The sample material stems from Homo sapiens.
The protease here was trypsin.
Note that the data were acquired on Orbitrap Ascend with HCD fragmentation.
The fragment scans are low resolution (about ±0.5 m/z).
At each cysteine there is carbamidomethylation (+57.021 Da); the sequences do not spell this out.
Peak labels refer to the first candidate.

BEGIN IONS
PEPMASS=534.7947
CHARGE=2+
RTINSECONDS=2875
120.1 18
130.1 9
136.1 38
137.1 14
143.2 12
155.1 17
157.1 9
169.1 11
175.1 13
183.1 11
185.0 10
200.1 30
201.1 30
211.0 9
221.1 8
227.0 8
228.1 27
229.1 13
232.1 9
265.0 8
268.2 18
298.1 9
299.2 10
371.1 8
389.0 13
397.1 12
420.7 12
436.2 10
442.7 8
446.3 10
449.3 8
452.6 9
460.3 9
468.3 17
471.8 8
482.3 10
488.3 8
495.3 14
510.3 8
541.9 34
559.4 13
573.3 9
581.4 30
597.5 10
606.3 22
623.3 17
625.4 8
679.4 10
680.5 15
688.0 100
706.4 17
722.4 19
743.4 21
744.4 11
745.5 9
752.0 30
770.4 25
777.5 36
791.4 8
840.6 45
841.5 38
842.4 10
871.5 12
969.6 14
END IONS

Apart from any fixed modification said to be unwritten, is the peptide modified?
Yes, this peptide carries a heavy SILAC label on K9.

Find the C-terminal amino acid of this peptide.
Lysine, symbol K.

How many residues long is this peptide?
Length: 9 residues.

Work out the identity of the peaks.
155.1  y1 +K[+8.0142]
268.2  y2 +L
397.1  y3 +E
468.3  y4 +A
581.4  y5 +L
680.5  y6 +V
840.6  y7 +C
969.6  y8 +E
389.0  b3 +VEC
488.3  b4 +V
371.1  b3-H2O

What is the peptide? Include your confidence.
1) VECVLAELK[+8.0142]: 99%